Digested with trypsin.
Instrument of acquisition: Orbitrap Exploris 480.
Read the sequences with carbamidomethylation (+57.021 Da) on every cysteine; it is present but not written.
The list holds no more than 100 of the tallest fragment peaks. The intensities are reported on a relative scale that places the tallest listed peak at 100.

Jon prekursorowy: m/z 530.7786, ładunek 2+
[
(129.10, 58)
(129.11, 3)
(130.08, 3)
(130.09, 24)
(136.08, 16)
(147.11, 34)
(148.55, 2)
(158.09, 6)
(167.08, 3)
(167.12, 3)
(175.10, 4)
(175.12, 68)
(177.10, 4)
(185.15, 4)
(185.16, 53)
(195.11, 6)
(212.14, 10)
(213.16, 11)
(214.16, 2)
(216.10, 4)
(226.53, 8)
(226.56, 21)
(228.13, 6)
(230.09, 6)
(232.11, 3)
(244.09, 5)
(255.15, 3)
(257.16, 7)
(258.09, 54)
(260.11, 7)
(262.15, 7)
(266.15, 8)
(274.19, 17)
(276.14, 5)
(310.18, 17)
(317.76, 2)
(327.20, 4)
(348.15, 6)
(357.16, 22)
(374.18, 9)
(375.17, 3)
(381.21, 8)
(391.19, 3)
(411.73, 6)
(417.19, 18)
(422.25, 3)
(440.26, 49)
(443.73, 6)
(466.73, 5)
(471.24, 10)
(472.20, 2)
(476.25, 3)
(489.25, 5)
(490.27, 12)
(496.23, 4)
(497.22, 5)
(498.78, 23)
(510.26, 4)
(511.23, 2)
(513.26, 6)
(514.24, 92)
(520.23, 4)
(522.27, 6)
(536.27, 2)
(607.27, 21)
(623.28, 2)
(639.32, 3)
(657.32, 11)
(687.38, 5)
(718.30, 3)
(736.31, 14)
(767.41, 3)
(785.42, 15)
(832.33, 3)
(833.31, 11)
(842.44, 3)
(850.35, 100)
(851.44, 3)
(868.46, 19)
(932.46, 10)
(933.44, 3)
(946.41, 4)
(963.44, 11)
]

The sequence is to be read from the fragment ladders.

For the precursor at m/z 530.7786 in charge state 2+, the neutral mass is 1059.543 Da.

y series (read from the C-terminus; start 19.018, water plus a proton):
y1 147.11: +128.09 = K
y2 310.18: +163.07 = Y
y3 381.21: +71.03 = A
y4 510.26: +129.05 = E
y5 657.32: +147.06 = F
y6 785.42: +128.10 = K
y7 932.46: +147.04 = M(+15.99)
Spacing between the final y ion and MH+: 128.09 = K

Match = KM[Oxidation]KFEAYK, mass (calc.) = 1059.542 Da.

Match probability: 99%
What each peak is: 129.10 is y1-H2O+; 147.11 is y1+; 130.09 is y1-NH3+; 498.78 is precursor-CH4SO++; 868.46 is y7-CH4SO+; 310.18 is y2+; 136.08 is immonium Y; 785.42 is y6+; 657.32 is y5+; 932.46 is y7+; 212.14 is b2-CH4SO+; 381.21 is y3+; 522.27 is precursor-NH3++; 687.38 is b6-CH4SO+; 276.14 is b2+; 466.73 is y7++; 510.26 is y4+; 767.41 is y6-H2O+; 639.32 is y5-H2O+
Likely also present: VINESEESR (2+, m/z 531.76): 175.12 is y1+; 213.16 is b2+; 262.15 is y2+; 327.20 is b3+; 391.19 is y3+; 520.23 is y4+; 607.27 is y5+; 736.31 is y6+; 850.35 is y7+; 963.44 is y8+